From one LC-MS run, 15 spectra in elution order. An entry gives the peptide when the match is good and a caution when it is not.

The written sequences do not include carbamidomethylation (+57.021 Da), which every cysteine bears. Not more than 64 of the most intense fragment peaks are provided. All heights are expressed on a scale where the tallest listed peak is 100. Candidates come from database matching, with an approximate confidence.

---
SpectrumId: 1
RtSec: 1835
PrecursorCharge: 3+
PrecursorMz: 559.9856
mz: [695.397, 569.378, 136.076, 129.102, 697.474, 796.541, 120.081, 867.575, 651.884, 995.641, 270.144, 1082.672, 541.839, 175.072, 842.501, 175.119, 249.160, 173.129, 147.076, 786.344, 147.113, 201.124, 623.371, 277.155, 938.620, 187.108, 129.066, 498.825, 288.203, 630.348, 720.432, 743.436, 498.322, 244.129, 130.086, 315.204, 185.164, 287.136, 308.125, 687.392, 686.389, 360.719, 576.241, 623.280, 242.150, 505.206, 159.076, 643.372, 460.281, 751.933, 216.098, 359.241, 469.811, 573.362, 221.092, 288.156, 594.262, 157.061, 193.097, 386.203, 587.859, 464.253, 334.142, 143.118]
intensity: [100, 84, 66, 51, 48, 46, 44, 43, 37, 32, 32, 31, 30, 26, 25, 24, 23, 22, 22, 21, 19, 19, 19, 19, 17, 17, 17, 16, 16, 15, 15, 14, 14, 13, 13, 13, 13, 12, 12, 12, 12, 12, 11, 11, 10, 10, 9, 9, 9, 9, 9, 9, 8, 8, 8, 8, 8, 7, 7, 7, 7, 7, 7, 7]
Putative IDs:
1) SSISGYSGAAVKPIALR isolated at M+1 | 99%
Annotation: {"internal GA": 129.066, "imm. Y": 136.076, "a2": 147.076, "b2-H2O": 157.061, "internal SI-CO": 173.129, "b2": 175.072, "y1": 175.119, "internal GY-CO": 193.097, "internal SI": 201.124, "internal SGA": 216.098, "internal GY": 221.092, "internal AAV": 242.150, "b3-H2O": 270.144, "internal SGAA": 287.136, "b3": 288.156, "y2": 288.203, "internal SGY": 308.125, "y3": 359.241, "y9(2+)": 469.811, "y10(2+)": 498.322, "y10(2+) 13C": 498.825, "y11(2+)": 541.839, "y5": 569.378, "y12(2+)": 623.371, "y13-NH3(2+)": 643.372, "y13(2+)": 651.884, "y14-H2O(2+)": 686.389, "y14(2+)": 695.397, "y6": 697.474, "y15(2+)": 751.933, "y7": 796.541, "y8": 867.575, "y9": 938.620, "y10": 995.641, "y11": 1082.672}

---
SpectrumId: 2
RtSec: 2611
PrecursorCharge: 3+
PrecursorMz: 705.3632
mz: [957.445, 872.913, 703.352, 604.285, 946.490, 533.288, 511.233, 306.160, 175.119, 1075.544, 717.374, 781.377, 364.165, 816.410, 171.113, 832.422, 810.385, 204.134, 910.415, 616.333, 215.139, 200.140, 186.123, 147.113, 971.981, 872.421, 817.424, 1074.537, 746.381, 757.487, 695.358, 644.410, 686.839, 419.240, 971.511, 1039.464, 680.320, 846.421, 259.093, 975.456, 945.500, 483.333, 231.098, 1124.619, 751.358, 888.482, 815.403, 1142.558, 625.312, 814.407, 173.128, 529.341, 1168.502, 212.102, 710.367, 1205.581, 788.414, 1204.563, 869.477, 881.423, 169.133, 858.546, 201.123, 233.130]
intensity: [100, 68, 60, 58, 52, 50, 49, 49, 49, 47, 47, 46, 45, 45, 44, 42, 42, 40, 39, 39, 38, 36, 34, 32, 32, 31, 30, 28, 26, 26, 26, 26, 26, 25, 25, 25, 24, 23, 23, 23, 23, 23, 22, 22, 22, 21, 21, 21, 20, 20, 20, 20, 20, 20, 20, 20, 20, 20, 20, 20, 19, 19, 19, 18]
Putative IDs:
1) GIAKIEETEGKFDAIFCGK isolated at M+1 | 99%
Annotation: {"y1": 147.113, "b2": 171.113, "y2-H2O": 186.123, "y2": 204.134, "y3": 364.165, "b5": 483.333, "y4": 511.233, "y12(2+)": 686.839, "y6": 695.358, "y13(2+)": 751.358, "y7": 810.385, "y15(2+)": 872.421, "y8": 957.445, "b9": 971.511, "y17(2+)": 971.981, "b18-NH3(2+)": 975.456, "y10": 1142.558}

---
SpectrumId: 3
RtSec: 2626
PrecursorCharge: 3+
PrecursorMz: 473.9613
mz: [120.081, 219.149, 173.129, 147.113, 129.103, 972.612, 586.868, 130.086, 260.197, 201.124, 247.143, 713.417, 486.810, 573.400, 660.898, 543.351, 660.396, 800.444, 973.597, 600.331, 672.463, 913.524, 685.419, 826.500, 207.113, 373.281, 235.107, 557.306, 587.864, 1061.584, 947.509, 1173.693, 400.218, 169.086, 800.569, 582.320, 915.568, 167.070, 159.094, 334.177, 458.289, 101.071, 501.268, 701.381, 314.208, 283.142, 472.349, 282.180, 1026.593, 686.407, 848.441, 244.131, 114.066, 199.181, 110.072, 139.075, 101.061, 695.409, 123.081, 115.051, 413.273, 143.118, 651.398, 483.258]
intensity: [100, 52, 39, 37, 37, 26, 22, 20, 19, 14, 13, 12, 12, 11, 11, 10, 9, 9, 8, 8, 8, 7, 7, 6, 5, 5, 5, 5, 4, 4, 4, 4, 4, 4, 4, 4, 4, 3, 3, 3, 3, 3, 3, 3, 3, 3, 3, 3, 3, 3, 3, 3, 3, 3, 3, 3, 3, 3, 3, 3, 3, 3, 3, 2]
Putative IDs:
1) VFSIGDKVTVLIK isolated at M+1 | 99%
Annotation: {"imm. F": 120.081, "y1-H2O": 129.103, "y1-NH3": 130.086, "y1": 147.113, "internal SI-CO": 173.129, "internal SI": 201.124, "internal FS-CO": 207.113, "a2": 219.149, "internal FS": 235.107, "internal DK": 244.131, "b2": 247.143, "y2": 260.197, "internal TVL": 314.208, "b3": 334.177, "y3": 373.281, "internal GDKV": 400.218, "internal VTVL": 413.273, "y4": 472.349, "y9(2+)": 486.810, "y10(2+)": 543.351, "y5": 573.400, "y11(2+)": 586.868, "y12-H2O(2+)": 651.398, "y12(2+)": 660.396, "y12(2+) 13C": 660.898, "y6": 672.463, "y7": 800.569, "b9": 947.509, "y9": 972.612}

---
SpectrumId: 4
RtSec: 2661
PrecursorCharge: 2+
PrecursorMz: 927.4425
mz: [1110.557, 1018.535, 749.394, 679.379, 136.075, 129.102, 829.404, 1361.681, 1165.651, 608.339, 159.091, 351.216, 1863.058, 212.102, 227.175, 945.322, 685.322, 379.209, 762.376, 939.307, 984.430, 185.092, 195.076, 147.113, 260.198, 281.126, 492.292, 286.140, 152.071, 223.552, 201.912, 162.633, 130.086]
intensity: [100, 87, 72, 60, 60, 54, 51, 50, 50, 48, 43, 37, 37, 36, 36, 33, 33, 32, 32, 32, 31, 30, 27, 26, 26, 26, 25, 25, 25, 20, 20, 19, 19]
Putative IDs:
1) NPDTDSICSAIAYANLK isolated at M+1 | 90%
Annotation: {"y1-H2O": 129.102, "y1-NH3": 130.086, "imm. Y": 136.075, "y1": 147.113, "b2-NH3": 195.076, "b2": 212.102, "y2": 260.198, "y5": 608.339, "y6": 679.379, "y10": 1110.557}

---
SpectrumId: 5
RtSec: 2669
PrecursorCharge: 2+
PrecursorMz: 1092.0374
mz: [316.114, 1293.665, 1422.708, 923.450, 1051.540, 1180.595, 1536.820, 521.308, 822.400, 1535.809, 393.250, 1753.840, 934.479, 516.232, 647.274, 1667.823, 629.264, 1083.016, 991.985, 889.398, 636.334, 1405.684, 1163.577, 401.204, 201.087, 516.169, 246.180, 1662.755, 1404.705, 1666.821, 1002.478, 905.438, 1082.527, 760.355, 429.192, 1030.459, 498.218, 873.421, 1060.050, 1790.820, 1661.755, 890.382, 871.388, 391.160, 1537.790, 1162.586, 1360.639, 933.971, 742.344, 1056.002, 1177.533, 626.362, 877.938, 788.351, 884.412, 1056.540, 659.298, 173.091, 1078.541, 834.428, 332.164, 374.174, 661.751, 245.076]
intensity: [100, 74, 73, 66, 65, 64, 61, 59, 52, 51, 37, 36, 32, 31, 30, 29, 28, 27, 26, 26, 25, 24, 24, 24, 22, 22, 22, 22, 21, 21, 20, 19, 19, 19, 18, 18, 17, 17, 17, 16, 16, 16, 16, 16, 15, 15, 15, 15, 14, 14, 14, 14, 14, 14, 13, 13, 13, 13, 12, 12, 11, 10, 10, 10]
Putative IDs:
1) AEDLSMLELEKTGEDGAFVK isolated at M+1 | 99%
Annotation: {"a2": 173.091, "b2": 201.087, "internal ED": 245.076, "y2": 246.180, "b3": 316.114, "internal LSM": 332.164, "internal MLE": 374.174, "internal DGAF": 391.160, "y3": 393.250, "a4": 401.204, "b4": 429.192, "b5-H2O": 498.218, "b5": 516.232, "y5": 521.308, "b6-H2O": 629.264, "y6": 636.334, "b6": 647.274, "b7-H2O": 742.344, "b7": 760.355, "y8": 822.400, "b8-H2O": 871.388, "b8": 889.398, "y9-H2O": 905.438, "y9": 923.450, "y17(2+)": 933.971, "y17(2+) 13C": 934.479, "b9": 1002.478, "y10": 1051.540, "y19(2+)": 1056.002, "precursor-H2O(2+)": 1082.527, "precursor-NH3(2+)": 1083.016, "y11-H2O": 1162.586, "y11": 1180.595, "y12": 1293.665, "y13-H2O": 1404.705, "y13-NH3": 1405.684, "y13": 1422.708, "y14": 1535.809, "y14 13C": 1536.820, "b15": 1661.755, "b15 13C": 1662.755, "y15": 1666.821, "y15 13C": 1667.823, "y16": 1753.840}

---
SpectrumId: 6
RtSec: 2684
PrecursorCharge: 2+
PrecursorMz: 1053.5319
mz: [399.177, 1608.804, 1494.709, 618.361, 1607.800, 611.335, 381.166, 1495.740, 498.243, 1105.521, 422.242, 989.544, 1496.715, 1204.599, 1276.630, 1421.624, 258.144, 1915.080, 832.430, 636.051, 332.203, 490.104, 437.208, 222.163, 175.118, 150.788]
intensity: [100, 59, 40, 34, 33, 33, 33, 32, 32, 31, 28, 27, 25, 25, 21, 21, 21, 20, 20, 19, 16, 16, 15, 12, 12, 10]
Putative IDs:
1) NFHVLGYGIDEQNPVFQK isolated at M+1 | 90%
Annotation: {"y2-NH3": 258.144, "b3-H2O": 381.166, "b3": 399.177, "y3": 422.242, "b4": 498.243, "b5": 611.335, "y5": 618.361, "y13": 1494.709, "y14": 1607.800, "y14 13C": 1608.804}

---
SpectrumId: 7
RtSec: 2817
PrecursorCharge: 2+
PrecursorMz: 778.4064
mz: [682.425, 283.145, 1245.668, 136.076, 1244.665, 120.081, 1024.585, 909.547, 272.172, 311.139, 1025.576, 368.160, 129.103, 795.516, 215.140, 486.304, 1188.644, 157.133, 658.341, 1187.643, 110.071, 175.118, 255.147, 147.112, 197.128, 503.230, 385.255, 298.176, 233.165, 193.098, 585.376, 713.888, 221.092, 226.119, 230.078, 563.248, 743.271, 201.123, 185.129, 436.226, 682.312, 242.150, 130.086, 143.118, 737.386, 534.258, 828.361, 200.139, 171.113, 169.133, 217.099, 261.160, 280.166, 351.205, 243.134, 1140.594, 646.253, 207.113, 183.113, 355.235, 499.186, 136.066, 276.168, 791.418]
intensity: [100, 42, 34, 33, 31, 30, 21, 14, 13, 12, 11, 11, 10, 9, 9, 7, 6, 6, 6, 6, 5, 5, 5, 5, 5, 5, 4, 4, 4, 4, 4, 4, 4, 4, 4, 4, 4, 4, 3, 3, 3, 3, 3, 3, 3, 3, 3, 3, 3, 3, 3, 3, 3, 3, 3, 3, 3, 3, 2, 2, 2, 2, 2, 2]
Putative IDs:
1) FYGYDNIPVTLPR isolated at M+1 | 99%
Annotation: {"imm. F": 120.081, "imm. Y": 136.076, "internal PV-CO": 169.133, "y1": 175.118, "internal VT-H2O": 183.113, "internal YG-CO": 193.098, "internal PV": 197.128, "internal VT": 201.123, "internal TL": 215.140, "internal YG": 221.092, "internal DN": 230.078, "y2-NH3": 255.147, "y2": 272.172, "internal PVT-H2O": 280.166, "a2": 283.145, "internal PVT": 298.176, "b2": 311.139, "b3": 368.160, "y3": 385.255, "y4": 486.304, "internal YGYD": 499.186, "y5": 585.376, "b5": 646.253, "y6": 682.425, "b6-NH3": 743.271, "y7": 795.516, "y8": 909.547, "y9": 1024.585, "y10": 1187.643, "y10 13C": 1188.644, "y11": 1244.665, "y11 13C": 1245.668}

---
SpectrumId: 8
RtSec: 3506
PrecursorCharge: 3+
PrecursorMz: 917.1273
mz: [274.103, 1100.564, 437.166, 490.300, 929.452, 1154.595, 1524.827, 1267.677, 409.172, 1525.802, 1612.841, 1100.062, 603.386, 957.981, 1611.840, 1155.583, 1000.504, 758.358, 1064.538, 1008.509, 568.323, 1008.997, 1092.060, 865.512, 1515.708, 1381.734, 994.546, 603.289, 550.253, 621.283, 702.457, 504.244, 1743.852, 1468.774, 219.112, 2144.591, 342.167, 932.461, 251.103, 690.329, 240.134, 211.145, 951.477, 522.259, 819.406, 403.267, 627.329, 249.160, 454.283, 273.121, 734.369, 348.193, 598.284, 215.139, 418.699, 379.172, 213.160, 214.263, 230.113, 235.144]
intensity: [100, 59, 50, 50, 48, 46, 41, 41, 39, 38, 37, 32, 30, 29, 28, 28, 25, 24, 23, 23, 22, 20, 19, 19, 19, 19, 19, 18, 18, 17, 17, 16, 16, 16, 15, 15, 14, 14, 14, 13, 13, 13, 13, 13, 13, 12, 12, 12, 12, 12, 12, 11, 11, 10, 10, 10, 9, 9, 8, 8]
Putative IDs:
1) TGDYIALTGNMSGSLLCEYVLSQKK isolated at M+1 | 90%
2) TGDYIALTGN(deam)MSGSLLCEYVLSQKK | 10%
The extra dalton could be deamidation or an isotope peak.
Annotation under the best match: {"internal VL": 213.160, "internal LT": 215.139, "internal TGN": 273.121, "b3": 274.103, "internal YIA": 348.193, "y3": 403.267, "a4": 409.172, "b4": 437.166, "y4": 490.300, "a5": 522.259, "b5": 550.253, "b6-H2O": 603.289, "y5": 603.386, "b6": 621.283, "y6": 702.457, "b7": 734.369, "y7": 865.512, "y8": 994.546, "y19(2+)": 1064.538, "y20(2+)": 1100.062, "y20(2+) 13C": 1100.564, "y9": 1154.595, "y10": 1267.677, "y13": 1524.827, "y14": 1611.840, "y14 13C": 1612.841}

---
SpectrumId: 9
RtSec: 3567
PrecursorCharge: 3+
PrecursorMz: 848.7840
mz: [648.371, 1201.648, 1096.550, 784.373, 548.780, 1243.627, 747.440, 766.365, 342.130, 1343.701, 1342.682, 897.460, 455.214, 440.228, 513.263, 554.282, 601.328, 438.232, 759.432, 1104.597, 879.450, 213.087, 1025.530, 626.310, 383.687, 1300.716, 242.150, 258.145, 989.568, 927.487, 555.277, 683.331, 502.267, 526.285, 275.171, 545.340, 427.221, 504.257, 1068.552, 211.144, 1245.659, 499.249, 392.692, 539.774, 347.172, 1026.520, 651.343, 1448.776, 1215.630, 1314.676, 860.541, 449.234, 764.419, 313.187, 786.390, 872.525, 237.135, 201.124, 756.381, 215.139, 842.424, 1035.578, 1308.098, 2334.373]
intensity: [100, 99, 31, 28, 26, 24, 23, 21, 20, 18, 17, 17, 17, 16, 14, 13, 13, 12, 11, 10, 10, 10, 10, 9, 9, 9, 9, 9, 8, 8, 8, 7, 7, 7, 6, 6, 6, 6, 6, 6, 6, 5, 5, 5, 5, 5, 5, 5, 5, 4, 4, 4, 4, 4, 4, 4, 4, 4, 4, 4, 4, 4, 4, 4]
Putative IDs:
1) VHGGGFAGTIQAFVPDEIVPLYQK isolated at M+1 | 99%
Annotation: {"internal PL": 211.144, "internal PD": 213.087, "internal TI": 215.139, "b2": 237.135, "internal IQ": 242.150, "y2-NH3": 258.145, "y2": 275.171, "internal IQA": 313.187, "internal PDE": 342.130, "internal QAF": 347.172, "b9-H2O(2+)": 383.687, "b9(2+)": 392.692, "y3": 438.232, "b10-H2O(2+)": 440.228, "b10(2+)": 449.234, "internal PDEI": 455.214, "internal PLYQ": 502.267, "b11-H2O(2+)": 504.257, "b11(2+)": 513.263, "b12-H2O(2+)": 539.774, "b12(2+)": 548.780, "internal PDEIV": 554.282, "b6": 555.277, "y10(2+)": 601.328, "b7": 626.310, "y5": 648.371, "b8": 683.331, "y6": 747.440, "a9": 756.381, "b9-H2O": 766.365, "b9": 784.373, "b17(2+)": 842.424, "b10-H2O": 879.450, "b10": 897.460, "y8": 989.568, "b11": 1025.530, "b12": 1096.550, "y9": 1104.597, "y10": 1201.648, "a13": 1215.630, "b13": 1243.627, "y11": 1300.716, "b14": 1342.682}

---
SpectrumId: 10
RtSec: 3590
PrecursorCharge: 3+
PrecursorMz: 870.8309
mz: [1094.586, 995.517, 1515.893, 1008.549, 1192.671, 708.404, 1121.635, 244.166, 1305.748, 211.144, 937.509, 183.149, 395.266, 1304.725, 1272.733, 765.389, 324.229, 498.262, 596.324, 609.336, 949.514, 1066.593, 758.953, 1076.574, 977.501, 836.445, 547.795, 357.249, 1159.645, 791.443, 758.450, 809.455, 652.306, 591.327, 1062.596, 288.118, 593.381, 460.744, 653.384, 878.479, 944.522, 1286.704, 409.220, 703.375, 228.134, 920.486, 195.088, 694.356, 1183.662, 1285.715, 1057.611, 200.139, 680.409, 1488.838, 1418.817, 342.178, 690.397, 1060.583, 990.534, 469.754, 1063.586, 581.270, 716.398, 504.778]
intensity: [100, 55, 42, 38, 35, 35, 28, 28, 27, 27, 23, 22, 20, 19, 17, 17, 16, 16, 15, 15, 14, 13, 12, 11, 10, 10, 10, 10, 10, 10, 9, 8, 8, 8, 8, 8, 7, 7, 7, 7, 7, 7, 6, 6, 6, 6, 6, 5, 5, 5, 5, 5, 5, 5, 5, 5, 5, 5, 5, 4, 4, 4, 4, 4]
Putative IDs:
1) HGTISLVTEGVPIIAIATQDHVLPK isolated at M+1 | 99%
Annotation: {"internal PI-CO": 183.149, "b2": 195.088, "internal PI": 211.144, "y2": 244.166, "internal TEG": 288.118, "internal PII": 324.229, "y3": 357.249, "internal PIIA": 395.266, "b4": 409.220, "b9-H2O(2+)": 460.744, "b9(2+)": 469.754, "b10(2+)": 498.262, "y9(2+)": 504.778, "b11(2+)": 547.795, "b6-H2O": 591.327, "y5": 593.381, "b12(2+)": 596.324, "b6": 609.336, "y12(2+)": 653.384, "a7": 680.409, "b7-H2O": 690.397, "b7": 708.404, "y14(2+)": 758.450, "y14(2+) 13C": 758.953, "b8-H2O": 791.443, "b8": 809.455, "b9-H2O": 920.486, "y8": 937.509, "b10-H2O": 977.501, "y9-H2O": 990.534, "b10": 995.517, "y9": 1008.549, "y20(2+)": 1057.611, "a11": 1066.593, "b11-H2O": 1076.574, "b11": 1094.586, "y10": 1121.635, "b23(2+)": 1183.662, "y11": 1192.671, "b13-H2O": 1286.704, "b13": 1304.725, "y12": 1305.748, "b15": 1488.838, "y14": 1515.893}

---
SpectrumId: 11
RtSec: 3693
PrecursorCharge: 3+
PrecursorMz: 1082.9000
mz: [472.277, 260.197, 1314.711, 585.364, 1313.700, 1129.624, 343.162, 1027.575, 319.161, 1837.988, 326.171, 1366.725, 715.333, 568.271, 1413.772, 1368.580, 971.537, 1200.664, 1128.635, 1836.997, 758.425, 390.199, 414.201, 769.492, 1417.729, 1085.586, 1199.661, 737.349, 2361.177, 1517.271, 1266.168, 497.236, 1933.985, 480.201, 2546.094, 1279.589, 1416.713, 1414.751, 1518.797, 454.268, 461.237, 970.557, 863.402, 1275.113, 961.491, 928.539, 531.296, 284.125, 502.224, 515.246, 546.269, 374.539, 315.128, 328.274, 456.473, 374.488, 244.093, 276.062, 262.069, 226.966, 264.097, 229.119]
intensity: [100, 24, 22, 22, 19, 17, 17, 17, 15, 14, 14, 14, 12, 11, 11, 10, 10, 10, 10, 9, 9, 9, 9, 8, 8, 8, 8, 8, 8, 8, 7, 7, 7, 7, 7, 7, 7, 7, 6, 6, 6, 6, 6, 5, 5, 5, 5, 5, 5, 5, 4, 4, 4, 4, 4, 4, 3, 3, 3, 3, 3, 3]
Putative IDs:
1) NVEATAEFVDGFKPDIVVN(deam)ATGSNALLPDIK isolated at M+1 | 90%
Annotation: {"internal VE": 229.119, "y2": 260.197, "internal PDI": 326.171, "b3": 343.162, "b4": 414.201, "y4-H2O": 454.268, "y4": 472.277, "b5-H2O": 497.236, "b5": 515.246, "b6-H2O": 568.271, "y5": 585.364, "b7": 715.333, "y7": 769.492, "y9": 970.557, "y10": 1027.575, "y21(2+)": 1085.586, "y11": 1128.635, "y12": 1199.661, "y12 13C": 1200.664, "y24(2+)": 1266.168, "y13": 1314.711, "y14": 1413.772, "y27(2+)": 1416.713, "y18": 1837.988}

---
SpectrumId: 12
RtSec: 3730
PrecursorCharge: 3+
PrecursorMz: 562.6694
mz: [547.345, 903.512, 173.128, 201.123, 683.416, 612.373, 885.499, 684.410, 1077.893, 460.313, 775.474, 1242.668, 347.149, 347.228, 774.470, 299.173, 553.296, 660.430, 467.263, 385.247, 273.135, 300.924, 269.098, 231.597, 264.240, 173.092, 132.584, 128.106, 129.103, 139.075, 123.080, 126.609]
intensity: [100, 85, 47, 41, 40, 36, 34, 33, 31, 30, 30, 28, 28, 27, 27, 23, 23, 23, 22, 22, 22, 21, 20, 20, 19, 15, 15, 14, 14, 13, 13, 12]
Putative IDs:
1) VTALLNAVENLSLTVK isolated at M+1 | 99%
Annotation: {"y1-H2O": 129.103, "internal TA": 173.092, "a2": 173.128, "b2": 201.123, "internal LNA": 299.173, "y3": 347.228, "b4": 385.247, "y4": 460.313, "y5": 547.345, "b6": 612.373, "y6": 660.430, "b7": 683.416, "y7": 774.470, "y7 13C": 775.474, "y8-H2O": 885.499, "y8": 903.512}

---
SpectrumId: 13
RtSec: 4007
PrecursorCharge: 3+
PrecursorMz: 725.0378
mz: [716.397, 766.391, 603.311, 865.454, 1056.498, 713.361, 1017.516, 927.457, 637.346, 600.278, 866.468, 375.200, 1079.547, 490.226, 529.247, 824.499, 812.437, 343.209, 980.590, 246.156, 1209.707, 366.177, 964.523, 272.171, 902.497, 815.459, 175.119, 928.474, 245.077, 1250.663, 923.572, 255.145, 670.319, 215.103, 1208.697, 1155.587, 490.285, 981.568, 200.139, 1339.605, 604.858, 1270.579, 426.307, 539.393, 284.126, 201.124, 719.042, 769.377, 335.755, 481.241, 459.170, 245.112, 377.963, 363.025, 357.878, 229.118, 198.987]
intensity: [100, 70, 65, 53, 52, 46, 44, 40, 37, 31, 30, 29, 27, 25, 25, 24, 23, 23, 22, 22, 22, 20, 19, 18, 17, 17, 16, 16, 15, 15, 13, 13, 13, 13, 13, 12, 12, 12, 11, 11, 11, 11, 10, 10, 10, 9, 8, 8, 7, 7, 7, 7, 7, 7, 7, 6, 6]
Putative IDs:
1) DLHYAIVDEVDSVLIDEAR isolated at M+1 | 99%
Annotation: {"y1": 175.119, "a2": 201.124, "internal VD": 215.103, "b2": 229.118, "internal DE": 245.077, "y2": 246.156, "b3": 366.177, "y3": 375.200, "internal DEVD": 459.170, "y4": 490.226, "b4": 529.247, "b5": 600.278, "y5": 603.311, "b12-H2O(2+)": 670.319, "b6": 713.361, "y6": 716.397, "b7": 812.437, "y7": 815.459, "y8": 902.497, "b8": 927.457, "y9": 1017.516, "b9": 1056.498, "b10": 1155.587, "b11": 1270.579, "b12-H2O": 1339.605}

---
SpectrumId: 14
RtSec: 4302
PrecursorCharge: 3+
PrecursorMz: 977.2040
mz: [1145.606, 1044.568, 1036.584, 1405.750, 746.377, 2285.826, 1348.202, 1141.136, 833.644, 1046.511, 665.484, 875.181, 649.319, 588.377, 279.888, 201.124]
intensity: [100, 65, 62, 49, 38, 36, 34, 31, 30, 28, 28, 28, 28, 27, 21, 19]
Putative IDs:
1) IDKEYPIPVIN(deam)GIAFLTGVGQDAELKK | 60%
2) another sequence or form | 40%
Annotation: {"a2": 201.124, "y5": 588.377, "b5": 649.319, "b6": 746.377, "y10": 1044.568, "y22(2+)": 1141.136, "y11": 1145.606, "y13": 1405.750}

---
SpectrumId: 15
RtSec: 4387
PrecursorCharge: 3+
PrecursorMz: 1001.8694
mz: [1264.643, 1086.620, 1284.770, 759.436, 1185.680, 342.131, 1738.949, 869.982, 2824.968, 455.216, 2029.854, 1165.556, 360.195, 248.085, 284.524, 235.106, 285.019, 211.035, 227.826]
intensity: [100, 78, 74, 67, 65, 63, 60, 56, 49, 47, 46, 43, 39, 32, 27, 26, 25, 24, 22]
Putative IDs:
1) AKEYM(ox)DQGLLVPDELVVDLVVDRIEK isolated at M+1 | 60%
2) another sequence or form | 40%
Annotation: {"internal PDE": 342.131, "internal PDEL": 455.216, "y6": 759.436, "y15(2+)": 869.982, "y9": 1086.620, "b10": 1165.556, "y10": 1185.680, "b11": 1264.643, "y11": 1284.770, "y15": 1738.949}

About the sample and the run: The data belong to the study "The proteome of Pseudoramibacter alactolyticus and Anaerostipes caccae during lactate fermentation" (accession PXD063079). Species in the dataset: Anaerostipes caccae and Pseudoramibacter alactolyticus. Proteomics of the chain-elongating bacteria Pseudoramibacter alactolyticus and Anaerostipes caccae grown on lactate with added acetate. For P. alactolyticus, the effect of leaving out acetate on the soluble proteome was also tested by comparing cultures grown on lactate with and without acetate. The sample: material: cells; time: mid-exponential phase. Digested with trypsin. These are HCD spectra acquired on Q Exactive.